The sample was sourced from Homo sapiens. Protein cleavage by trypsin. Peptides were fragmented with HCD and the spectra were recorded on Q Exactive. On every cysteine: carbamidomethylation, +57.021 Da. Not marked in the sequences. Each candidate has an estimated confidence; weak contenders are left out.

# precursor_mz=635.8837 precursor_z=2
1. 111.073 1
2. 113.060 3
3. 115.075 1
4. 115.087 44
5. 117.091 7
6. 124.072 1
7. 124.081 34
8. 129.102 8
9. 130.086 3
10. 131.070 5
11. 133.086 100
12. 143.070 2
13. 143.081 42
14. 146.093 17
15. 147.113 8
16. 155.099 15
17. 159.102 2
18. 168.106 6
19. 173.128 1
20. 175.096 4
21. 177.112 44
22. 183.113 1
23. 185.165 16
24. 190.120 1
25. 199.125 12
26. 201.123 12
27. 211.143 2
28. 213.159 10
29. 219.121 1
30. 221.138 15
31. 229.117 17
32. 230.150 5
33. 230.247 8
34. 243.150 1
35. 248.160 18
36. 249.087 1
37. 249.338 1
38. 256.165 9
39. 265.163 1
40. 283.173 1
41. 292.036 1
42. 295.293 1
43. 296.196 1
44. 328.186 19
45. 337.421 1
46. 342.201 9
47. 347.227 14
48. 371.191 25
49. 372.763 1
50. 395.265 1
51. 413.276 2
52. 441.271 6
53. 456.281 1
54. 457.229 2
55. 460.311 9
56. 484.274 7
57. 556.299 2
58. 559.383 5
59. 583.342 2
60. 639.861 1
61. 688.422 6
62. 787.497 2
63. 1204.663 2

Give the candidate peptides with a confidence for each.
[+43.0058]-VLDLVEVLVTK
Conf.: 0.90

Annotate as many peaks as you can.
147.113 → y1
248.160 → y2
347.227 → y3
460.311 → y4
559.383 → y5
688.422 → y6
787.497 → y7
143.081 → b1
256.165 → b2
371.191 → b3
484.274 → b4
583.342 → b5
129.102 → y1-H2O
130.086 → y1-NH3
230.150 → y2-H2O
115.087 → a1
456.281 → a4
328.186 → int(DLV)
342.201 → int(LDL)
413.276 → int(VLVT)
441.271 → int(LDLV)
457.229 → int(DLVE)

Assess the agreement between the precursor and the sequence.
Referenced to the computed m/z of 635.8845, the error is -1.2 ppm.

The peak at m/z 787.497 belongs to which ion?
The peak at m/z 787.497 is assigned to y7, which represents the last 7 residues (VEVLVTK), charge 1+.

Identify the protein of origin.
Myb-binding protein 1A (MYBBP1A, Q9BQG0), residues 828 to 838.